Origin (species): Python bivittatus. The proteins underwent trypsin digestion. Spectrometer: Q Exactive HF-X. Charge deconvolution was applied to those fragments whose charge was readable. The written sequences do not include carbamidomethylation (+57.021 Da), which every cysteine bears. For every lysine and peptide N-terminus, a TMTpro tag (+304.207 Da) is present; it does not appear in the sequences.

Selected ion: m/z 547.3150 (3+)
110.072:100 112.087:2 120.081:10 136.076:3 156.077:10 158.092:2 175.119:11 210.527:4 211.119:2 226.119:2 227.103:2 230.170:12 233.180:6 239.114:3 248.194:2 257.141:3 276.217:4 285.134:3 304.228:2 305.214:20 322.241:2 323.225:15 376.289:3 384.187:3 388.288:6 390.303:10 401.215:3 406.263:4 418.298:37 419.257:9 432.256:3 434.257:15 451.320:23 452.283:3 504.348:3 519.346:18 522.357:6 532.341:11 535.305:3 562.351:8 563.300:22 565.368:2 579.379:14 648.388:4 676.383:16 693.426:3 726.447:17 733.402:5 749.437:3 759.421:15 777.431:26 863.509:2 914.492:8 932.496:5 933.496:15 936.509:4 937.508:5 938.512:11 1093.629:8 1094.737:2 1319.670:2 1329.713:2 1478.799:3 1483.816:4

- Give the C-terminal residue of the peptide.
  K = lysine.

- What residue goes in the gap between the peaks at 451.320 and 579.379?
  The gap amounts to 128.059; the matching residue is glutamine (Q) at residue mass 128.059.

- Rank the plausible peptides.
  EEITHFQK
Probability: 99%

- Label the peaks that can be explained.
  451.320 is y1 | 579.379 is y2 | 726.447 is y3 | 863.509 is y4 | 432.256 is y4^2 | 434.257 is b1 | 563.300 is b2 | 676.383 is b3 | 777.431 is b4 | 914.492 is b5 | 562.351 is y2-NH3 | 759.421 is b4-H2O | 406.263 is a1 | 535.305 is a2 | 648.388 is a3 | 749.437 is a4 | 211.119 is internal TH-CO | 239.114 is internal TH | 257.141 is internal HF-CO | 285.134 is internal HF | 110.072 is immonium H | 120.081 is immonium F | 305.214 is intact tag

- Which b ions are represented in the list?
  b1, b2, b3, b4 and b5.

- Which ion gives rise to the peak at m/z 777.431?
  The m/z 777.431 peak is b4, meaning the first 4 residues (EEIT), charge 1+.

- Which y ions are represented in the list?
  y1, y2, y3 and y4.

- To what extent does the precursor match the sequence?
  Against the calculated m/z of 547.3148, the error is +0.3 ppm.